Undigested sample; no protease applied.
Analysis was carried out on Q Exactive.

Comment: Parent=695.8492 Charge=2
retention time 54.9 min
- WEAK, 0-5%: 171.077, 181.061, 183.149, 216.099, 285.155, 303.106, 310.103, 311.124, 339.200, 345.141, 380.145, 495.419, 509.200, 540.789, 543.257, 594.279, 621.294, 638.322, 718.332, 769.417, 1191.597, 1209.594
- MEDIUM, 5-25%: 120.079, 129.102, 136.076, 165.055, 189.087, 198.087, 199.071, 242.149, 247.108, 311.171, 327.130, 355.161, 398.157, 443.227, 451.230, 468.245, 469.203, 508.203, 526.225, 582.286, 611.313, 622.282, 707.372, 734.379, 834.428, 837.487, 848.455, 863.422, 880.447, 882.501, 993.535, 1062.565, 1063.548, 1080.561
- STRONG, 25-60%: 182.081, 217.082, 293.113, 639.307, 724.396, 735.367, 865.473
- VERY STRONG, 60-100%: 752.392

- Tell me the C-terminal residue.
  Y, tyrosine.

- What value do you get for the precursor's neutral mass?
  1389.684 Da, i.e. (m/z − 1.00728) × 2.

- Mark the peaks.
  y1	182.08
y2	311.12
y3	398.16
b3	339.20
b4	468.25
b5	582.29
b6	639.31
b7	752.39
b8	865.47
b9	993.54
b10	1080.56
b11	1209.59
y2-H2O	293.11
y3-H2O	380.15
y4-H2O	508.20
b6-H2O	621.29
b6-NH3	622.28
b7-H2O	734.38
b7-NH3	735.37
b8-NH3	848.46
b10-H2O	1062.57
b10-NH3	1063.55
b11-H2O	1191.60
a2	183.15
a6	611.31
a7	724.40
internal-SE-CO	189.09
internal-QS-H2O	198.09
internal-SE-H2O	199.07
internal-QS	216.10
internal-SE	217.08
internal-LQ	242.15
internal-NGI	285.16
internal-QSE-H2O	327.13
internal-QSE	345.14
internal-PQE	355.16
internal-PQEN	469.20
internal-PQENG	526.23
Imm-Y	136.08

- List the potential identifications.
  IPQENGILQSEY
Est. probability: 99%
Other candidates: nothing close

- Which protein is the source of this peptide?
  FAS-associated factor 1 (FAF1, Q9UNN5), residues 45 to 56.

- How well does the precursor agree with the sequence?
  The m/z calculates to 695.8461, so the error is +4.5 ppm.

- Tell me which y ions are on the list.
  y1, y2 and y3.